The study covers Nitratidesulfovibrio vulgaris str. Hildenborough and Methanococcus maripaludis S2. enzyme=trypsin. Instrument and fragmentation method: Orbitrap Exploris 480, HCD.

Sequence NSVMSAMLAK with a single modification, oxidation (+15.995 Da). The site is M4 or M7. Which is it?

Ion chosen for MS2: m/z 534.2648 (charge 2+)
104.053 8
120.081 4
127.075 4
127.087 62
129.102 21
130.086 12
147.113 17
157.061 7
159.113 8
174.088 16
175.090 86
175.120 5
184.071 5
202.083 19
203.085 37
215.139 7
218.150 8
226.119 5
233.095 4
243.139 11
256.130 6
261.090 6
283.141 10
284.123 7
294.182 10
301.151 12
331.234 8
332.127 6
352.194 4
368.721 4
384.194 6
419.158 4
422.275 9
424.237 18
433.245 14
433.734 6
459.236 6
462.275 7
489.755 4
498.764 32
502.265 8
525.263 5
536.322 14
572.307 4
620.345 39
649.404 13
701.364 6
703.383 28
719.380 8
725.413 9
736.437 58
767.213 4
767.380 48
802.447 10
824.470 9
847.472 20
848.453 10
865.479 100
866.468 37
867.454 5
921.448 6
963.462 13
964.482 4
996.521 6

Site assignment: M4 (NSVM[Oxidation]SAMLAK). y4 at 462.275 and y6 at 620.345 can be matched with the modification on M4, but not with it on M7.

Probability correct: 99%
Labelled peaks:
mz,ion
147.113,y1
218.150,y2
331.234,y3
462.275,y4
620.345,y6
767.380,y7
384.194,y7^2
202.083,b2
301.151,b3
129.102,y1-H2O
130.086,y1-NH3
703.383,y7-CH4SO
352.194,y7-CH4SO^2
802.447,y8-CH4SO
184.071,b2-H2O
283.141,b3-H2O
284.123,b3-NH3
174.088,a2
502.265,prec-CH4SO^2
525.263,prec-H2O^2
104.053,M immonium
Looks chimeric with: AMESLNKFK (2+, m/z 534.29): b2 203.085, y2 294.182, b3 332.127, b4 419.158, y3 422.275, y4 536.322, y5 649.404, y6 736.437, y7 865.479, b8 921.448, y8 996.521